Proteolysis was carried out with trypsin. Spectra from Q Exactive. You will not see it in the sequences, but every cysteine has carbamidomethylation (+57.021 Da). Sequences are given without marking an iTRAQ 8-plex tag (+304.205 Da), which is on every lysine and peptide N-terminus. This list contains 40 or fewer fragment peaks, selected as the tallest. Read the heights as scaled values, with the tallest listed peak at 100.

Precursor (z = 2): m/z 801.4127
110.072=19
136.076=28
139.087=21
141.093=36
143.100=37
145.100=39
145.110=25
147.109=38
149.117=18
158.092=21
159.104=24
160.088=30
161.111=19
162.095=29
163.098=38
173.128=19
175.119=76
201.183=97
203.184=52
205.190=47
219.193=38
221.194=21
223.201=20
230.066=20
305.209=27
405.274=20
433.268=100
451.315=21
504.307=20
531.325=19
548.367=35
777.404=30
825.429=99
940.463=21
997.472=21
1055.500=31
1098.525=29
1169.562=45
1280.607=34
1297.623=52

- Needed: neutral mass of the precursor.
  Subtract 1.00728 from the m/z and multiply the result by 2: 1600.811 Da.

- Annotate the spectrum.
  136.076 -> Y immonium, 158.092 -> y1-NH3, 175.119 -> y1, 405.274 -> a1, 433.268 -> b1, 504.307 -> b2, 531.325 -> y5, 777.404 -> b5, 825.429 -> y7, 940.463 -> b6, 997.472 -> y9, 1098.525 -> y10, 1169.562 -> y11

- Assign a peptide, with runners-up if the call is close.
  #1 QATGDYMGVSLR | 99%

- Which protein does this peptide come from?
  Laminin subunit alpha-5 (LAMA5, O15230), residues 2789 to 2800.